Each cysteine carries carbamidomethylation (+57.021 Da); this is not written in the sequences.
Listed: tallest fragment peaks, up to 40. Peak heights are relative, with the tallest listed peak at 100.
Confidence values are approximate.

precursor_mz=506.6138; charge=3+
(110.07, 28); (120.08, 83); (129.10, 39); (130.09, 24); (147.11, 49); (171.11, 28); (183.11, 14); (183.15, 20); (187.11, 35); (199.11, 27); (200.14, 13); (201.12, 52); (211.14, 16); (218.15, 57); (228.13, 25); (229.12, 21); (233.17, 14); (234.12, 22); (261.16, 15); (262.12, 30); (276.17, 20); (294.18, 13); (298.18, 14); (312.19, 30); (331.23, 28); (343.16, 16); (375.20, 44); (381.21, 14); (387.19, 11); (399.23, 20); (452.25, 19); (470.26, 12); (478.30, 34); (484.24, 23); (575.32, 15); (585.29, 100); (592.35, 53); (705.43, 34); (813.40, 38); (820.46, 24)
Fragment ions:
120.08  immonium F
129.10  y1-H2O
130.09  y1-NH3
147.11  y1
171.11  a2
183.15  int(PL-CO)
199.11  b2
200.14  y2-H2O
201.12  y2-NH3
211.14  int(PL)
218.15  y2
228.13  int(LN)
229.12  int(DL)
233.17  int(FL-CO)
234.12  int(NF-CO)
261.16  int(FL)
262.12  int(NF)
294.18  b3-H2O
298.18  int(PLS)
312.19  b3
331.23  y3
343.16  int(DLN)
375.20  int(LNF)
381.21  b4-H2O
387.19  int(LSAD)
399.23  b4
452.25  b5-H2O
470.26  b5
478.30  y4
484.24  int(PLSAD)
575.32  y5-NH3
585.29  b6
592.35  y5
705.43  y6
813.40  b8
820.46  y7
ID: TPLSADLDLNFLAK (95%)
Chemical formula: C69H112N16O22; Theoretical neutral mass: 1516.8137 Da; Mass error: +3.9 ppm; Intensity explained: 92%; Order not fixed by the main ion series: T1-P2

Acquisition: enzyme=trypsin. Ions fragmented via HCD.